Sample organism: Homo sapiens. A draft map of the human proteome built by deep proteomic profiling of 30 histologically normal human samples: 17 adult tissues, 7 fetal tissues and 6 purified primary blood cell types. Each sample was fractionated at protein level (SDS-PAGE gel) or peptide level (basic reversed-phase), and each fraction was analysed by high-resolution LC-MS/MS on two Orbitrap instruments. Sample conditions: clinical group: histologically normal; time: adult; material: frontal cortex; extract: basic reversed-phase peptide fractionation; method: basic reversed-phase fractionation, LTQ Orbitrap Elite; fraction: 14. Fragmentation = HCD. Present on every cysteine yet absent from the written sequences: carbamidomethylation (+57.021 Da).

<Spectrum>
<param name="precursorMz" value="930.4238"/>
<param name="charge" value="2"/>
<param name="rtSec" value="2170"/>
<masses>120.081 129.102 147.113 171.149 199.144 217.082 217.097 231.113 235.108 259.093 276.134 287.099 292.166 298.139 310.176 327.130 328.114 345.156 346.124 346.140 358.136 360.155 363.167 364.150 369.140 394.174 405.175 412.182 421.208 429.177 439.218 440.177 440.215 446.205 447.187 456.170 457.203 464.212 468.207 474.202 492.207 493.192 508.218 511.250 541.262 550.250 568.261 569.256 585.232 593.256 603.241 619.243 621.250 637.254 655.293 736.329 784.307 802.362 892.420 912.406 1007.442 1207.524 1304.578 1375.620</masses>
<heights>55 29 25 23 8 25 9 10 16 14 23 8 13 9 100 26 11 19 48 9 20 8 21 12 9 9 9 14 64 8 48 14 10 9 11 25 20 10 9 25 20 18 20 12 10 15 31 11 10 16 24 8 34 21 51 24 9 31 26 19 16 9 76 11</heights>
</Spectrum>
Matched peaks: 147.113 [y1]; 508.218 [y4]; 637.254 [y5]; 736.329 [y6]; 892.420 [y8]; 1007.442 [y9]; 1207.524 [y11]; 1304.578 [y12]; 1375.620 [y13]; 199.144 [b2]; 129.102 [y1-H2O]; 468.207 [b5-NH3]; 171.149 [a2]; 287.099 [internal GDN]; 298.139 [internal PAE]; 358.136 [internal GDNA]; 569.256 [internal PAEDGV]
Match: VVGDNAPAEDGVVECNSK - confident
Modified residues: only the fixed ones
Calculated mass: 1858.8367 Da
Error: -2.0 ppm
Intensity explained: 25%
Measured neutral mass: 1858.833 Da